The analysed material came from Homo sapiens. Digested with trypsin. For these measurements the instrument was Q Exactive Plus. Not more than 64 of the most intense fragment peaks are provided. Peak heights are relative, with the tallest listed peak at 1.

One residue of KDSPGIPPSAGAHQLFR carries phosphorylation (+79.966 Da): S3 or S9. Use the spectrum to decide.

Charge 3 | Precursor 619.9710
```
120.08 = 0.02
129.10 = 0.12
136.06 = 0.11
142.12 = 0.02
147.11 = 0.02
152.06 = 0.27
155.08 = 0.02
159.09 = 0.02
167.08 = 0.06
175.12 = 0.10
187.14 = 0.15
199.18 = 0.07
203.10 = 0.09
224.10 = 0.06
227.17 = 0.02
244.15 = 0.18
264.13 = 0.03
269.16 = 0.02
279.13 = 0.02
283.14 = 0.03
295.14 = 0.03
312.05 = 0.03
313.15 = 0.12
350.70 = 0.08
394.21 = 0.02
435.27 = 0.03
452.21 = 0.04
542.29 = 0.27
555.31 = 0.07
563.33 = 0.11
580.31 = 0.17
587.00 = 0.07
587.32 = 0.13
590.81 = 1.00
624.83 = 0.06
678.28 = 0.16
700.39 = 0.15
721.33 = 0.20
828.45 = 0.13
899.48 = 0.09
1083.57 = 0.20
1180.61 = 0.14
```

With the modification at S3, the peptide reads KDS[+79.9663]PGIPPSAGAHQLFR. S3, not S9, is consistent with y10²⁺ at 542.29, y11²⁺ at 590.81 and y10 at 1083.57.

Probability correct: 0.99
Peak labels:
590.81,y11²⁺
542.29,y10²⁺
1083.57,y10
580.31,b6-H3PO4
678.28,b6
700.39,y5
1180.61,y11
828.45,y7
313.15,b3-H3PO4
563.33,y4
175.12,y1
899.48,y8
350.70,y5²⁺
435.27,y3
155.08,internal PG
120.08,immonium F